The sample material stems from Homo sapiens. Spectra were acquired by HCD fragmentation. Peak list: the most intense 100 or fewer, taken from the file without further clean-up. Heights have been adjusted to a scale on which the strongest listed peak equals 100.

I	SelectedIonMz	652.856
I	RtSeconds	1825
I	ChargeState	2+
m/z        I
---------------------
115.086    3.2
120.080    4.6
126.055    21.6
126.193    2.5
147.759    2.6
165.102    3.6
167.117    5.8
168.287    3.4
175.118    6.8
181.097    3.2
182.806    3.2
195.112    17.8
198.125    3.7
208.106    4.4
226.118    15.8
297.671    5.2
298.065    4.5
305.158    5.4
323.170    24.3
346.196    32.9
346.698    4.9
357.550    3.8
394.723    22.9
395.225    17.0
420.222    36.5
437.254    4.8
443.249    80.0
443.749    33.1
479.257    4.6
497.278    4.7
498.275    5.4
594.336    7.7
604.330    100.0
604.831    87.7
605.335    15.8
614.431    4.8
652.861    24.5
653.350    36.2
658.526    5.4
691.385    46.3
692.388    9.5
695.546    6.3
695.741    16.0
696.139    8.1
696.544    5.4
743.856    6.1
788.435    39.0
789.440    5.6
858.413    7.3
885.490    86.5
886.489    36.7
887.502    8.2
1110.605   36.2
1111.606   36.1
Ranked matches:
#1 PPPQPPPPPPQR, probability 0.99
Modified residues: none
Elemental formula: C61H93N17O15
Monoisotopic mass: 1303.7037 Da
Protein match: Multivesicular body subunit 12B (MVB12B, Q9H7P6)
Taxon: Homo sapiens
Neutral mass: 1303.697 Da
Assignments: 167.117 (a2) | 175.118 (y1) | 195.112 (b2) | 198.125 (PQ-CO internal) | 226.118 (PQ internal) | 323.170 (PPQ internal) | 346.196 (y6++) | 346.698 (y6++ isotope) | 394.723 (y7++) | 395.225 (y7++ isotope) | 420.222 (b4) | 443.249 (y8++) | 443.749 (y8++ isotope) | 497.278 (y4) | 594.336 (y5) | 604.330 (y11++) | 604.831 (y11++ isotope) | 605.335 (y11++ 2nd isotope) | 691.385 (y6) | 692.388 (y6 isotope) | 788.435 (y7) | 789.440 (y7 isotope) | 885.490 (y8) | 886.489 (y8 isotope) | 1110.605 (y10) | 1111.606 (y10 isotope)